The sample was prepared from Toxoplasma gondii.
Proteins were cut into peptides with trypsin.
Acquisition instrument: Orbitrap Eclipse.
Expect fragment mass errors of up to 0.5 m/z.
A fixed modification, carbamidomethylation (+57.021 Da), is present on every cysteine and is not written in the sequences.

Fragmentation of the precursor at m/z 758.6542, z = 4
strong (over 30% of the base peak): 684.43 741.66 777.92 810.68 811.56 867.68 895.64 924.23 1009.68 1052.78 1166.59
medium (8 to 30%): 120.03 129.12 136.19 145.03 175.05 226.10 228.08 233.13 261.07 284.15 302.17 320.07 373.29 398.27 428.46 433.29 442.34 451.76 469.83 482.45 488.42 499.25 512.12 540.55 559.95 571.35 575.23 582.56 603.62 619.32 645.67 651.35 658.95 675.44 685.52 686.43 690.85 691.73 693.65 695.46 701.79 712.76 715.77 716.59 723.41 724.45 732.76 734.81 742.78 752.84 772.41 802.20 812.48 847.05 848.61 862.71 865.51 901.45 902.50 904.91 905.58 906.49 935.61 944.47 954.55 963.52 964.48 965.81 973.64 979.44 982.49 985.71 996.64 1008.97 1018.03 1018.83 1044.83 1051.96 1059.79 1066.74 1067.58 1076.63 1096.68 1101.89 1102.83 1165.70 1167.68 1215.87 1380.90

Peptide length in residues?
The peptide has 28 residues.

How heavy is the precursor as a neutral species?
Using (m/z − 1.00728) × 4, the mass is 3030.588 Da.

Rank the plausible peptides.
ATM(+15.99)LGIVGAVSEYNKTPWGEVKPVEAIR [0.99]

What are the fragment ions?
imm(Y) 136.19, a2+ or y2++ 145.03, y1+ 175.05, b3-H2O+ or b6++ 302.17, b3+ 320.07, b4+ 433.29, y4+ 488.42, y6+ 684.43, y6+ isotope 685.52, y13++ 741.66, y22+++ 810.68, y15++ 862.71, b19++ 996.64, y18++ or b20-H2O++ 1051.96, y21++ or b22-H2O++ 1165.70, y12+ 1380.90

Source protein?
Mitochondrial association factor 1 form a1 (MAF1a1, S8GJB7), residues 342 to 369.

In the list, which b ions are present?
b3, b4 and b19.